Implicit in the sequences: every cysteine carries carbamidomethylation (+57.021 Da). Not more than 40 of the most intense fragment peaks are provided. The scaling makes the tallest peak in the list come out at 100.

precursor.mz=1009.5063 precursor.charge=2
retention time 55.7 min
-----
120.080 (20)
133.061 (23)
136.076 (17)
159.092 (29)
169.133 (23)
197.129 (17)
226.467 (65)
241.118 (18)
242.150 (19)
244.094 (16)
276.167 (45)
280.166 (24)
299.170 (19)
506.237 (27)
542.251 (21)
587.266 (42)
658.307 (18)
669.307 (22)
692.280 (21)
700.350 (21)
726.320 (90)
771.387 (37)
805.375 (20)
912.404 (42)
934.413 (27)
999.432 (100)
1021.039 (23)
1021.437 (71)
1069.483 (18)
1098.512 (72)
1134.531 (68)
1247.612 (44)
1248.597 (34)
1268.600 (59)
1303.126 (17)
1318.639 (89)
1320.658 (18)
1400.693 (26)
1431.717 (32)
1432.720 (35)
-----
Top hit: AGDTELIAILSELDDADTR
Certainty: 0.90
Chemical formula: C84H140N22O35; Calculated mass: 2016.9851 Da; Matched intensity: 40%; Cleavages seen: 10 of 18; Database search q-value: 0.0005; Neutral mass: 2016.998 Da; Order taken from the database: A1-D3, T4-L6, D14-D17, T18-R19
Annotated peaks:
1318.639	y12
1021.437	y9
1134.531	y10
276.167	y2
1247.612	y11
587.266	b6
771.387	b8
1432.720	y13 isotope
1431.717	y13
934.413	y8
700.350	b7
692.280	y6
805.375	y7
244.094	b3

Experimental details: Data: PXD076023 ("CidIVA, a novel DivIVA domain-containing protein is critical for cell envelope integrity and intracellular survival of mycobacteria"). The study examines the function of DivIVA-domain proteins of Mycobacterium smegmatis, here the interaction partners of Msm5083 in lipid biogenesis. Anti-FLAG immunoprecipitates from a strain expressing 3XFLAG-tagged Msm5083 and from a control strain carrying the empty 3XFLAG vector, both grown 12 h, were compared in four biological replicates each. Experimental condition: organism: Mycobacterium smegmatis; material: cell lysate immunoprecipitate; treatment: anti-FLAG pull-down; time: 12 h growth. Proteolysis was carried out with trypsin. Acquired on orbitrap with HCD.